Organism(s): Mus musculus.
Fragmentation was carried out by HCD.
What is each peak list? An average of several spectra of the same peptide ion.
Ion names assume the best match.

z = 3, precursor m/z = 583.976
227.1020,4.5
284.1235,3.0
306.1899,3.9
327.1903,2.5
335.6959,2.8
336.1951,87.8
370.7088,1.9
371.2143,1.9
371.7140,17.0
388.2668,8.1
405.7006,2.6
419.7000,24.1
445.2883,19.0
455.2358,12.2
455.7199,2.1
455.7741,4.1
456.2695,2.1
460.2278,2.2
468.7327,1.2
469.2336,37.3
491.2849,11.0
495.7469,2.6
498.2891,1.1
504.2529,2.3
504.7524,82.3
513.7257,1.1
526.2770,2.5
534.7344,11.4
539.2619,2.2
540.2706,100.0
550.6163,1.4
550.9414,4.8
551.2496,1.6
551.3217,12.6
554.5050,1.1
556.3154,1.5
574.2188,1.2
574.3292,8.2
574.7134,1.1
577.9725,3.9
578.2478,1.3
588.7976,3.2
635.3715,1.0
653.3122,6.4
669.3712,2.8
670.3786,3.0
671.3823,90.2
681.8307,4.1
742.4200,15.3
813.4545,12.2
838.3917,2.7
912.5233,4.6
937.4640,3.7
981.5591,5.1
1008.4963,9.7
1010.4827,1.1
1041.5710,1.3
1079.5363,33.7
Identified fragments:
227.10 internal-PE
284.12 internal-PEG
306.19 b4-H3PO4^2
327.19 y5-H2O^2
336.20 y5^2
370.71 b5-H3PO4^2
371.71 y6^2
388.27 y2
419.70 b5^2
445.29 y3
460.23 b6-H2O^2
469.23 b6^2
491.28 b8-H3PO4^2
495.75 b7-H2O^2
498.29 b3-H3PO4
504.75 b7^2
540.27 b8^2
551.32 precursor-H3PO4^3
556.32 y4-H2O
574.33 y4
577.97 precursor-H2O^3
588.80 b9^2
653.31 b10^2
671.38 y5
681.83 b11^2
742.42 y6
813.45 y7
838.39 b5
912.52 y8
937.46 b6
981.56 b8-H3PO4
1008.50 b7
1041.57 y9
1079.54 b8
First choice: [+144.1021]-RQS[+79.9663]LEVAAPEGPK[+144.1021], very strong
PTMs: an iTRAQ 4-plex tag on the N-terminus, phosphorylation on S3 and an iTRAQ 4-plex tag on K13; Elemental formula: C67[13C]6H125N20[15N]2O25P; Monoisotopic mass: 1748.9066 Da; Matched intensity: 90%; Cleavages seen: 8 of 12; Protein: Epithelial-stromal interaction protein 1 (Epsti1, Q8VDI1); Taxon: Mus musculus